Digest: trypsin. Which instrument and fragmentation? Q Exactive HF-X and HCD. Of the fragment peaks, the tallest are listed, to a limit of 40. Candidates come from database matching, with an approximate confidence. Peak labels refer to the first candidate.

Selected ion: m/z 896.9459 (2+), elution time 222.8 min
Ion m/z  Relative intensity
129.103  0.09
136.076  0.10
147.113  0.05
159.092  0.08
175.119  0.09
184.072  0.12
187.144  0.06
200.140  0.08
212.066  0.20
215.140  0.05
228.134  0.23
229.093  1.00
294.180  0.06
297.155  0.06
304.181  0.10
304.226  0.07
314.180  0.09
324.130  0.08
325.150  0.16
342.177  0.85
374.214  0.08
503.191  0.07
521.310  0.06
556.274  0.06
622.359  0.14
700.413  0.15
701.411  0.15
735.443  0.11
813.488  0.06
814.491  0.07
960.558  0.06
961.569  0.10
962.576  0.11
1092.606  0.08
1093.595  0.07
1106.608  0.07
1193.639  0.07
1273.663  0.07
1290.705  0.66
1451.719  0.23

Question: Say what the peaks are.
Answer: b2 (229.093), b3 (342.177), y12 (1290.705), y13 (1451.719), internal NL (228.134), b2-NH3 (212.066), b3-NH3 (325.150), y5 (622.359), y6 (735.443), y8 (962.576), a3 (314.180), y1-H2O (129.103), internal NL-CO (200.140), y12-NH3 (1273.663), y10 (1106.608), y11 (1193.639), b4 (503.191), y2 (294.180), internal PSGSNI (556.274), internal IT-CO (187.144), y4 (521.310), internal IT (215.140), y1 (147.113)

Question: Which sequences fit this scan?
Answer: NNLC(cm)PSGSNIITNLFK
Certainty: confident
Alternative assignments: none found